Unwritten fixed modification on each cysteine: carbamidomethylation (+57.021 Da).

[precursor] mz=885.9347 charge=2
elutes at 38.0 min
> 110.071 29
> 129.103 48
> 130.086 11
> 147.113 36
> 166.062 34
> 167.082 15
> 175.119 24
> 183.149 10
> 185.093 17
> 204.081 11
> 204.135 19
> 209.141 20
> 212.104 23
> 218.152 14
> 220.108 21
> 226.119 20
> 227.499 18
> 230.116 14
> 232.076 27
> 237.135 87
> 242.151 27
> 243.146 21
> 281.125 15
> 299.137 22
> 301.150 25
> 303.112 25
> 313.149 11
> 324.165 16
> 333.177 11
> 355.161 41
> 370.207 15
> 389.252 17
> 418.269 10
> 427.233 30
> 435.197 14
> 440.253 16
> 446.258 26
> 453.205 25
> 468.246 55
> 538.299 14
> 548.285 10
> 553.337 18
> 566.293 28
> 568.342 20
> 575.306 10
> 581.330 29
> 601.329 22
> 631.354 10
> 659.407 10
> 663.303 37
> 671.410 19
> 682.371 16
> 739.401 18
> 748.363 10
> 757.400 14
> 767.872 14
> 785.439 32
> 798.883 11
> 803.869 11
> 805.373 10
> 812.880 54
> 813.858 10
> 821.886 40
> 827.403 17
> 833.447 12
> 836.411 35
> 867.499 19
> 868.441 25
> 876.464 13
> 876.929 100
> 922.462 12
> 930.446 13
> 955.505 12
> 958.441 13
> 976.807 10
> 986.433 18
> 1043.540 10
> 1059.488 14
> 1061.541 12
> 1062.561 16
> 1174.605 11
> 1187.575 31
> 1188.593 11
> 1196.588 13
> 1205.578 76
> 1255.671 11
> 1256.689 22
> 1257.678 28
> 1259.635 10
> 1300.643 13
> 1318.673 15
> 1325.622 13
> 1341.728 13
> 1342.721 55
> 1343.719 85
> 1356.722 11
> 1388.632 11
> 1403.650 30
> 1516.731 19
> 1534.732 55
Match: VHSELPGEVPLELGEK with a calcium ion in place of two protons (+37.947 Da); the site is not settled (strong, 90%)
From protein: Involucrin (IVL, A0ABI0P6Q9)
Location: 47-62
Species: Bos taurus
Measured neutral mass: 1769.855 Da
Annotated peaks:
imm H: 110.071
y1-H2O: 129.103
y1-NH3: 130.086
y1: 147.113
a2: 209.141
b2: 237.135
b3: 324.165
y3: 333.177
b4-H2O: 435.197
y4: 446.258
b4: 453.205
a5: 538.299
b5-H2O: 548.285
b5: 566.293
y5: 575.306
b12++: 663.303
b14++: 748.363
y14++: 767.872
y7: 785.439
b15-H2O++: 803.869
b15++: 812.880
y15-H2O++: 827.403
y15++: 836.411
y8-NH3: 867.499
parent-H2O++: 876.929
b9: 986.433
y11-H2O: 1187.575
y11: 1205.578
y12-H2O: 1300.643
y12: 1318.673
b12: 1325.622
y14-H2O: 1516.731
y14: 1534.732

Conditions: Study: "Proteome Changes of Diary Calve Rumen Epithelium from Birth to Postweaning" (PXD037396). Source species: Bos taurus. Sample details: strain: Holstein; material: rumen epithelium. Protease used: trypsin. Instrument: Q Exactive HF, HCD.